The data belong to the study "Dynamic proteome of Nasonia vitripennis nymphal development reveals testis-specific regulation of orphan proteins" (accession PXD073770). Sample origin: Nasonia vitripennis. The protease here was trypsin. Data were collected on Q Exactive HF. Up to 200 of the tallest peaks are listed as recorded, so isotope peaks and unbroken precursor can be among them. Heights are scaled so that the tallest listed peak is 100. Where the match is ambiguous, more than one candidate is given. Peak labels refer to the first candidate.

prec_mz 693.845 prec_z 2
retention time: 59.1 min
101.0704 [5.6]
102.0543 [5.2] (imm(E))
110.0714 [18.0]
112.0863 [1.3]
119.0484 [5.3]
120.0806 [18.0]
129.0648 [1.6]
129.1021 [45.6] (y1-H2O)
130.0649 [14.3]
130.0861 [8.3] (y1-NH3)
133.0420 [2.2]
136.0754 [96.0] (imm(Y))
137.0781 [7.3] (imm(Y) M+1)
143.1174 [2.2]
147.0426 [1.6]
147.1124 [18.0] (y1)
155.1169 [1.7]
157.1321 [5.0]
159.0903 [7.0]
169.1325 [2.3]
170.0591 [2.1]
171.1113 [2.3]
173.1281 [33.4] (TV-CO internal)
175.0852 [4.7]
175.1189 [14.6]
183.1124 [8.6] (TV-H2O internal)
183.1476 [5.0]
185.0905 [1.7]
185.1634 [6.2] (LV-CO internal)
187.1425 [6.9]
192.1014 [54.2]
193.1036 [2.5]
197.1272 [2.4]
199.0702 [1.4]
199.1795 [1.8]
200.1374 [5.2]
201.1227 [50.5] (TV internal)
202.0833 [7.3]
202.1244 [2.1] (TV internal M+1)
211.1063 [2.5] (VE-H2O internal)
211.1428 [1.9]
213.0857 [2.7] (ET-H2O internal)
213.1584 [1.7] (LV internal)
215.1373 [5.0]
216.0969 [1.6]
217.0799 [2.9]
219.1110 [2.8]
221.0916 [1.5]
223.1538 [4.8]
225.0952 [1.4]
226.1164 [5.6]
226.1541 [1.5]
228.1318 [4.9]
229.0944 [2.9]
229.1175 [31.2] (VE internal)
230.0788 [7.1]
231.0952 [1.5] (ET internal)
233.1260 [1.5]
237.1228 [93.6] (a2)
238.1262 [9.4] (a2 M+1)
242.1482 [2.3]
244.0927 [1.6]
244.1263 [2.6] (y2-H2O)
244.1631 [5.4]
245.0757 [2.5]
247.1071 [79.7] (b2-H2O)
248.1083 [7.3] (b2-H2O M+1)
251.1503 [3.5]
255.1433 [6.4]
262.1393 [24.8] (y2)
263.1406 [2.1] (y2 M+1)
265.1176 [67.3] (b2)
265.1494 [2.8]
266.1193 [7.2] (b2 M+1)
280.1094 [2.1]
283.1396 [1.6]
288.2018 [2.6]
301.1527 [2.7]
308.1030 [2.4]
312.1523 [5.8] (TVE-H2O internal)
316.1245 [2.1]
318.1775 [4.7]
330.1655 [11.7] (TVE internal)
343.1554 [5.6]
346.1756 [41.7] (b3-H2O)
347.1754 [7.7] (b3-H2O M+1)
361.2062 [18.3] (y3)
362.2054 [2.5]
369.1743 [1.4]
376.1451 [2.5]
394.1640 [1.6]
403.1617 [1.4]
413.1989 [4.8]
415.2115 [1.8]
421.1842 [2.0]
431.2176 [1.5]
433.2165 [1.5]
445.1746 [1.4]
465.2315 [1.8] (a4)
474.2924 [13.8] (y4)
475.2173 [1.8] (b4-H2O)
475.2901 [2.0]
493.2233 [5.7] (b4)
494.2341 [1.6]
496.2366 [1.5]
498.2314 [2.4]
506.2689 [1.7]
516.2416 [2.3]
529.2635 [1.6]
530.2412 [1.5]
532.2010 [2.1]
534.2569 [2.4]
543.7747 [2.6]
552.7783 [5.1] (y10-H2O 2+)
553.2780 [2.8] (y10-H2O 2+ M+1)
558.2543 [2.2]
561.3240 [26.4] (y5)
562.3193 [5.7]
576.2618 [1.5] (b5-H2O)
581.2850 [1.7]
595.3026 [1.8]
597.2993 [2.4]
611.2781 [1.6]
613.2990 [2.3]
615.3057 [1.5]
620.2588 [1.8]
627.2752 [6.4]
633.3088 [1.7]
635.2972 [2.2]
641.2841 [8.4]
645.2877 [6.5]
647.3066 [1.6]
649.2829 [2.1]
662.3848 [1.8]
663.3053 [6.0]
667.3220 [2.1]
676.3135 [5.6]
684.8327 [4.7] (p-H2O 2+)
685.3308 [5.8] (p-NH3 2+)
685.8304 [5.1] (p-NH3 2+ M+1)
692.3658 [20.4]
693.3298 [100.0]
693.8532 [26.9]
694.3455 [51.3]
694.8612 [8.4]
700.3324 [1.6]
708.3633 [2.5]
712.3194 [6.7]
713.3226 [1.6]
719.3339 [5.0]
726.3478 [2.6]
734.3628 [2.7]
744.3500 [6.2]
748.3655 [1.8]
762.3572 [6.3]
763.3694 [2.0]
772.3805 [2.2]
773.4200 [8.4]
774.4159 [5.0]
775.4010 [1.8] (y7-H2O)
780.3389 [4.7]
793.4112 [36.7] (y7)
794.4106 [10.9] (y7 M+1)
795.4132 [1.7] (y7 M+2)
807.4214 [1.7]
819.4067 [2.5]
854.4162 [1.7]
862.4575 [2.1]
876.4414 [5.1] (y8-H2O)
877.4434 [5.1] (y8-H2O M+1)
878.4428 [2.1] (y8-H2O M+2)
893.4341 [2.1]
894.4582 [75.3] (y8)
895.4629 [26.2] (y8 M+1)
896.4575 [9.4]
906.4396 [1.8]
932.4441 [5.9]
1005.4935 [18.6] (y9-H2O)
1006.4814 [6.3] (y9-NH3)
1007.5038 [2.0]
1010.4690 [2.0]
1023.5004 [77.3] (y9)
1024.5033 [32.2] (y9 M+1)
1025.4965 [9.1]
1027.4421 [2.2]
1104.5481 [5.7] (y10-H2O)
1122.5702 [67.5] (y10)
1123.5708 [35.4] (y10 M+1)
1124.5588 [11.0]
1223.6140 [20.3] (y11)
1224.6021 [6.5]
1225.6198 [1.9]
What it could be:
* YTVETTMSLVDK (near certain)
Modified residues: none
Formula: C60H99N13O22S
Calculated mass: 1385.6748 Da
Neutral mass: 1385.675 Da